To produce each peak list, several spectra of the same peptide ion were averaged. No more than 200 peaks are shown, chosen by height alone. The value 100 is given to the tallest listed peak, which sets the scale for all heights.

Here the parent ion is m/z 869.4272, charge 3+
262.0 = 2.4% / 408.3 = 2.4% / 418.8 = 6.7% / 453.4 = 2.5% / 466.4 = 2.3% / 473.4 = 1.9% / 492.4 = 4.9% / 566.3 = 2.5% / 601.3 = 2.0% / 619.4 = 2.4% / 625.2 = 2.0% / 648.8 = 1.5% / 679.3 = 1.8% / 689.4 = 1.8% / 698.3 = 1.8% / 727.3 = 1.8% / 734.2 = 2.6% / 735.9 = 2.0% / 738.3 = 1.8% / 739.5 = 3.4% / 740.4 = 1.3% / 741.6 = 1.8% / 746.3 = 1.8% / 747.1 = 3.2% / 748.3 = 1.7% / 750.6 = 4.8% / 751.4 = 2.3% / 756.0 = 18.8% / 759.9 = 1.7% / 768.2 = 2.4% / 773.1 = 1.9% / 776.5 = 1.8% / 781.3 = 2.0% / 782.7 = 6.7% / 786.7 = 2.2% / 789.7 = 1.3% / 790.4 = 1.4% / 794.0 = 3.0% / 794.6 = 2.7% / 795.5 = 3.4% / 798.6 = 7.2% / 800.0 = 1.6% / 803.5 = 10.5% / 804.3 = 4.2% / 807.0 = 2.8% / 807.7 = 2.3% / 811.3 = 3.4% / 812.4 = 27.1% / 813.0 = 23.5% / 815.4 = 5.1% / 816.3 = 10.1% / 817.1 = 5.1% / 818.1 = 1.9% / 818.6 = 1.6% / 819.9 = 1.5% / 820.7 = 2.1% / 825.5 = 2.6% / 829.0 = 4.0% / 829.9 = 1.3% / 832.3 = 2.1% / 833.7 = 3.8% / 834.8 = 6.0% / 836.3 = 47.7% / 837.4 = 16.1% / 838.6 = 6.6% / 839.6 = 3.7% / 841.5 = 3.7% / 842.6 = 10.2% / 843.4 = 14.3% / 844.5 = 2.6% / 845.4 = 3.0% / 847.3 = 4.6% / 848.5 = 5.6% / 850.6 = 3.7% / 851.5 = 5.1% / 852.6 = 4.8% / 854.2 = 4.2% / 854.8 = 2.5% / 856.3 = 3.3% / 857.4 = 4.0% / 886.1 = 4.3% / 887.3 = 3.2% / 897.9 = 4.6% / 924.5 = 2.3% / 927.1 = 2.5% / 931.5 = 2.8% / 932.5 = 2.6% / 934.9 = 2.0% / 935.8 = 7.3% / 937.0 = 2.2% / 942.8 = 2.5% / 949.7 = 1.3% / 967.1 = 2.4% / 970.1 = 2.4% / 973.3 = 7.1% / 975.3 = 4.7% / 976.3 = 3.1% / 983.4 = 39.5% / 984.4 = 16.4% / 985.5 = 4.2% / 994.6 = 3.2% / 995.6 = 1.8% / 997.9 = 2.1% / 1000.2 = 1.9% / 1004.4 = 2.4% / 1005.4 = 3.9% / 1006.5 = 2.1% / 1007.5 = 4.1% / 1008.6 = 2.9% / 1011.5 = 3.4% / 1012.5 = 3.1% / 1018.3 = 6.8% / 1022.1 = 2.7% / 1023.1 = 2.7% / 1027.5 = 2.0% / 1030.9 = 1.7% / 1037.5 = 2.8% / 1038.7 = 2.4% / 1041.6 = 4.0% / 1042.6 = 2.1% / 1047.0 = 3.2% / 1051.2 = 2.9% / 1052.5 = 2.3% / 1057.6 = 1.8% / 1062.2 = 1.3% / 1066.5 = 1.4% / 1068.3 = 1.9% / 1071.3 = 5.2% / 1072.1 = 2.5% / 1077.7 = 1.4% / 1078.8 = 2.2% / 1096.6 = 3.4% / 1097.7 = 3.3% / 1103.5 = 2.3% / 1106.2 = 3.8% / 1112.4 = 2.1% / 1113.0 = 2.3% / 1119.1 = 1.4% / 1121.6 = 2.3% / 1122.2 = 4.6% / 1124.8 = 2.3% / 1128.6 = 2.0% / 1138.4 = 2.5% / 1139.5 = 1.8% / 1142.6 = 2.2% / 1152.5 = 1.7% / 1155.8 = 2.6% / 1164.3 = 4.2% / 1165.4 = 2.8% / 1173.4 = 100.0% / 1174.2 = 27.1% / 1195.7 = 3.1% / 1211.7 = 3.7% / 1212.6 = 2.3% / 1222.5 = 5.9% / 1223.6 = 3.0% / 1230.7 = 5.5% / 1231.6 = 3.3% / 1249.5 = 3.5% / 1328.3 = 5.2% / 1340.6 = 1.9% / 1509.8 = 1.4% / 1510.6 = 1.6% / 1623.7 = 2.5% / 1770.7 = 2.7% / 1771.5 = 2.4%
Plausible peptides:
  TC[Carbamidomethyl]PFLDKIYQEDIFPC[Carbamidomethyl]LTFAK - secure, 99%
Modifications: carbamidomethylation on C2 and carbamidomethylation on C16 | Monoisotopic mass: 2605.2597 Da | Cleavages seen: 9 of 20
Fragment assignments: 262.0 (b2), 466.4 (y4), 734.2 (b6), 739.5 (y6), 740.4 (y6+i), 756.0 (b12²⁺), 803.5 (b13-H2O²⁺), 812.4 (b13²⁺), 816.3 (y13²⁺), 836.3 (y7), 837.4 (y7+i), 983.4 (y8), 984.4 (y8+i), 1096.6 (y9), 1173.4 (y19²⁺), 1211.7 (y10), 1212.6 (y10+i), 1623.7 (b13), 1770.7 (b14), 1771.5 (b14+i)

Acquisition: Origin (species): Rattus norvegicus. The method of fragmentation was CID. Fragment m/z values are accurate only to about 0.5.